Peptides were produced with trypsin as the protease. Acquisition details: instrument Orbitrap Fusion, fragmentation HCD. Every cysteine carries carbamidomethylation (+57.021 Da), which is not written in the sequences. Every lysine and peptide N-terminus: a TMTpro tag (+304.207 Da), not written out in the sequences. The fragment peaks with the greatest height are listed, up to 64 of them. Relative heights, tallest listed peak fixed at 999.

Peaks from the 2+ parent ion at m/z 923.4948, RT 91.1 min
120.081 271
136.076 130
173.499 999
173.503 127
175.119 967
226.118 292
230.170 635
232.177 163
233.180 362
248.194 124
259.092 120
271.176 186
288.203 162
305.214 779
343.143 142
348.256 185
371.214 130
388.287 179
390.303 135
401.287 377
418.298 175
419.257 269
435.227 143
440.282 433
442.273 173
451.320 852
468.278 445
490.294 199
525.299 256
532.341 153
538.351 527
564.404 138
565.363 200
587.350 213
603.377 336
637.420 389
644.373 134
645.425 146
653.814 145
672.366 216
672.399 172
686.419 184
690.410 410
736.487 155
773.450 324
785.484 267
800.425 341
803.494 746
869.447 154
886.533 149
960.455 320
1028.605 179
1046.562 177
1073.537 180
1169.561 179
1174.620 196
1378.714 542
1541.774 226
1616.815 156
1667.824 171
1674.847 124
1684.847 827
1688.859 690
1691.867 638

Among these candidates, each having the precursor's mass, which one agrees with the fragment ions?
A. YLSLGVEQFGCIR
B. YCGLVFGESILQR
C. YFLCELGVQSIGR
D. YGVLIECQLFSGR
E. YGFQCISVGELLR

Answer: E, YGFQCISVGELLR. Totals of matched b and y ions: 4 for A, 3 for B, 3 for C, 4 for D and 16 for E.

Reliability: confident, 99%
Peak labels:
| m/z | ion |
|---|---|
| 175.119 | y1 +R |
| 288.203 | y2 +L |
| 401.287 | y3 +L |
| 587.350 | y5 +GE |
| 686.419 | y6 +V |
| 773.450 | y7 +S |
| 886.533 | y8 +I |
| 1046.562 | y9 +C |
| 1174.620 | y10 +Q |
| 1378.714 | y12 +GF |
| 468.278 | b1 +Y |
| 525.299 | b2 +G |
| 672.366 | b3 +F |
| 800.425 | b4 +Q |
| 960.455 | b5 +C |
| 1073.537 | b6 +I |
| 271.176 | y2-NH3 |
| 1541.774 | b11-NH3 |
| 440.282 | a1 |
| 644.373 | a3 |
| 120.081 | imm(F) |
| 136.076 | imm(Y) |
| 305.214 | tag ion |